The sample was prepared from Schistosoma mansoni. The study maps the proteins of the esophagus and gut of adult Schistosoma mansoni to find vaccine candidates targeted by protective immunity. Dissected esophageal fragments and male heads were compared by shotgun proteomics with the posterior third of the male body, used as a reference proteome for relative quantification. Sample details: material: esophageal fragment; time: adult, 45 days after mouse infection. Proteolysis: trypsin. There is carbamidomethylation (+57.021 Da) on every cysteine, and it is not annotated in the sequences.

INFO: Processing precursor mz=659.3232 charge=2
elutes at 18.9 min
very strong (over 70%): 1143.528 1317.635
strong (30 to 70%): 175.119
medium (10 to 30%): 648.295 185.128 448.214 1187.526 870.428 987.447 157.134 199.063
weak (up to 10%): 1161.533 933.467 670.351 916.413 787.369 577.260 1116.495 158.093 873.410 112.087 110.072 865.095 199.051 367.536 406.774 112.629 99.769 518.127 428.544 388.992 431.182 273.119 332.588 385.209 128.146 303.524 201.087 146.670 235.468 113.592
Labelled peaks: y1 (175.12), y4 (448.21), y5 (577.26), y6 (648.30), b2 (185.13), b4 (385.21), b6 (670.35), b8 (870.43), b11 (1143.53), y1-NH3 (158.09), y2-NH3 (273.12), y7-NH3 (787.37), y8-NH3 (916.41), y9-NH3 (987.45), y10-NH3 (1116.50), y11-NH3 (1187.53), a2 (157.13), precursor (1317.64), int AE (201.09), immonium R-NH3 (112.09)
Best candidate: IAEAERAEASDR - confident
Modifications: none
Chemical formula: C52H88N18O22
Monoisotopic mass: 1316.6321 Da
Precursor mass error: -0.2 ppm
Explained intensity: 85%
Bonds covered: 6 of 11
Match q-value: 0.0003